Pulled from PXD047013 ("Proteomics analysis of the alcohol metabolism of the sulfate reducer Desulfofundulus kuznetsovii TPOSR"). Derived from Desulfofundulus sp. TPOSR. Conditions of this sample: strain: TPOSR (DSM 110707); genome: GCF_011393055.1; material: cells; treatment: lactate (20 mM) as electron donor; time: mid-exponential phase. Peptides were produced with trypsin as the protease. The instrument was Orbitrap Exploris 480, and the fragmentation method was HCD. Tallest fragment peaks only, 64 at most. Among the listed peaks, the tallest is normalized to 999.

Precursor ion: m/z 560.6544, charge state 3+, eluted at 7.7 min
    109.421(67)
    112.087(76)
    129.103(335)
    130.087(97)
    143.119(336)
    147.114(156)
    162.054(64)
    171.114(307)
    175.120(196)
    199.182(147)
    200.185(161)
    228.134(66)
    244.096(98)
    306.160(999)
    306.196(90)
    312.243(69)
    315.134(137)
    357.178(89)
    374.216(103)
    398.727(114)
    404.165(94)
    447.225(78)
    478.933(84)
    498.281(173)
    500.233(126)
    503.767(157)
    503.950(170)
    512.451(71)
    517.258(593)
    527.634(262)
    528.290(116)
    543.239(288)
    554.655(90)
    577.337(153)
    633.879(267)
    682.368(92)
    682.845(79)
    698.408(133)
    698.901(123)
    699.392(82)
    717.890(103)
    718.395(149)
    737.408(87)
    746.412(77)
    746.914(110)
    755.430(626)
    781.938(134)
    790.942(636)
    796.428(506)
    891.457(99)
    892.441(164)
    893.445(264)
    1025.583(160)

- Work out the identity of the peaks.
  {"y(1)-H2O": 129.103, "y(1)-NH3": 130.087, "a(2)": 143.119, "y(1)": 147.114, "b(2)": 171.114, "internal-NE": 244.096, "internal-ANE": 315.134, "internal-NEL": 357.178, "y(7)++": 398.727, "y(14)+++": 527.634, "precursor-H2O+++": 554.655, "y(10)++": 577.337, "y(11)++": 633.879, "y(6)-NH3": 682.368, "y(12)++": 698.408, "y(6)": 699.392, "b(13)++": 717.890, "b(13)++ isotope": 718.395, "y(13)-H2O++": 746.412, "y(13)-NH3++": 746.914, "y(13)++": 755.430, "y(14)-H2O++": 781.938, "y(14)++": 790.942, "y(7)": 796.428, "y(9)": 1025.583}

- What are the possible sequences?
  VANELKTKPTQHSVK
P(correct): 99%